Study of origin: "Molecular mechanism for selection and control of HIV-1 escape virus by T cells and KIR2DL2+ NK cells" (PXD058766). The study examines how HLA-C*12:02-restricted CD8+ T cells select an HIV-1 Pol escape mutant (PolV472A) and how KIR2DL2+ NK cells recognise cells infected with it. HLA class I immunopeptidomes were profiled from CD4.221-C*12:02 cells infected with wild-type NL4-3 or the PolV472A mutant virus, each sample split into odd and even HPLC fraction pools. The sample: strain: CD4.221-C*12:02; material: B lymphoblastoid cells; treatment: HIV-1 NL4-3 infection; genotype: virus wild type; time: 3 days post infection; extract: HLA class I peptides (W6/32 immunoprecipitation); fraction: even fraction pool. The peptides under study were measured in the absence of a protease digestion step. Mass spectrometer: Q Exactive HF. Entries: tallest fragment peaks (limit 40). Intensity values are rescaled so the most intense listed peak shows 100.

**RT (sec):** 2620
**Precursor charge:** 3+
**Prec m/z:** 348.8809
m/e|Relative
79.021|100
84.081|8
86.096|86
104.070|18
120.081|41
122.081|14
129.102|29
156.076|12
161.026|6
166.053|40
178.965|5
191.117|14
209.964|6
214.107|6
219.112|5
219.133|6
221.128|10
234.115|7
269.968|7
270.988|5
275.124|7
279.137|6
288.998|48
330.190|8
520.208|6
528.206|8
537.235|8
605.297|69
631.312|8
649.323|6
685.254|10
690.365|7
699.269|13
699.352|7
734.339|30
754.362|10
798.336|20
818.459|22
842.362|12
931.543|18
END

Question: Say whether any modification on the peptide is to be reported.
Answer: No reportable modification.

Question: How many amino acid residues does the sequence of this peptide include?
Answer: Length: 9 residues.

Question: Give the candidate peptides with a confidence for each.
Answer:
1. IIKDDIKSL | very strong, 98%

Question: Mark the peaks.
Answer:
m/z 86.10: L/I immonium
m/z 818.46: y7
m/z 931.54: y8
m/z 84.08: K-NH3 immonium
m/z 690.37: y6
m/z 219.13: y2

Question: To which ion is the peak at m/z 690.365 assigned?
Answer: At m/z 690.365: y6, corresponding to the last 6 residues (DDIKSL), charge 1+.

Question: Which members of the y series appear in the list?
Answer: y2, y6, y7 and y8.

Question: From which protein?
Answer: Nesprin-2 (SYNE2, Q8WXH0, Homo sapiens), residues 2327 to 2335.